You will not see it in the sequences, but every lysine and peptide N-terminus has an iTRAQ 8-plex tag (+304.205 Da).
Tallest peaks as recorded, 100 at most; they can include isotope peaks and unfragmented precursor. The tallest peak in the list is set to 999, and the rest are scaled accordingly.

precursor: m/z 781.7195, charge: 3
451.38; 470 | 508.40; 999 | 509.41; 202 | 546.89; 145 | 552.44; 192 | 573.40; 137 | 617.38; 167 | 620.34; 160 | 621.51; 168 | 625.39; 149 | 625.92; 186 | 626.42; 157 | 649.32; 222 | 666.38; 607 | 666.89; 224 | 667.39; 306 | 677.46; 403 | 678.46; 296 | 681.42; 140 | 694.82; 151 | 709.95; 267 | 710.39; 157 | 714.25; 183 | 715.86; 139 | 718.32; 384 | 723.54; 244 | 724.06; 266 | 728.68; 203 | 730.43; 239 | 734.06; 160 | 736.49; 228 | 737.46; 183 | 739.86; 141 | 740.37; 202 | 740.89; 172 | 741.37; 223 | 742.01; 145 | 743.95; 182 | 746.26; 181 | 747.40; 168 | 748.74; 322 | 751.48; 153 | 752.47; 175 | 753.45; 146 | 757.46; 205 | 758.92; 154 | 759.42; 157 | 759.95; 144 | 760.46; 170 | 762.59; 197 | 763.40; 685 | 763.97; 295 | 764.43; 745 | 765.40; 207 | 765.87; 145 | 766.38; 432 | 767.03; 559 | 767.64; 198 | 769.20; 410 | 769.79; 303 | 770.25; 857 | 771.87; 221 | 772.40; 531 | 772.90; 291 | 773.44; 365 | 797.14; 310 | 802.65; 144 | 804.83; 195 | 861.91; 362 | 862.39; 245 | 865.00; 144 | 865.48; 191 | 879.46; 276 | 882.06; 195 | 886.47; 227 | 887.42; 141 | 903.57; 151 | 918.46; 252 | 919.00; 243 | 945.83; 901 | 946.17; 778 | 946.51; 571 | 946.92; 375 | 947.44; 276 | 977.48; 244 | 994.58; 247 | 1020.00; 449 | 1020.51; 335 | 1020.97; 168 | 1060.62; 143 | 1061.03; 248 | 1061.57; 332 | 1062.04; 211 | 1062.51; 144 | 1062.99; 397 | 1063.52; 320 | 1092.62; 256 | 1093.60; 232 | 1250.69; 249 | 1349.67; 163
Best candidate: DDEVDVDGTVEEDLGK (confidence 0.90)
PTMs: only the fixed ones; Theoretical neutral mass: 2342.1587 Da; Intensity explained: 20%; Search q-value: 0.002; Measured neutral mass: 2342.137 Da; Residues whose order the peaks leave open: D1-V4, D5-V6, G8-T9
Ion assignments: y1 451.38; y2 508.40; y2 isotope 509.41; y3 621.51; b9++ 625.92; b10-H2O++ 666.38; y4 736.49; b11++ 739.86; b4 763.40; b13++ 861.91; y5 865.48; b14++ 918.46; b6 977.48; y6 994.58; b7 1092.62; b9 1250.69; b10 1349.67

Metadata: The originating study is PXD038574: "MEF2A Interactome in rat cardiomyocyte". Sample origin: Rattus norvegicus. The sample: strain: Sprague Dawley; material: primary neonatal cardiomyocytes; treatment: anti-Flag immunoprecipitation; medium: DMEM/F12 with 10% fetal bovine serum; mixed conditions: 3 Flag-MEF2A transfected and 3 non-transfected control IPs. Digest: trypsin. MS2 spectra: CID, acquired on Orbitrap Fusion. The fragment scans are low resolution (about ±0.5 m/z).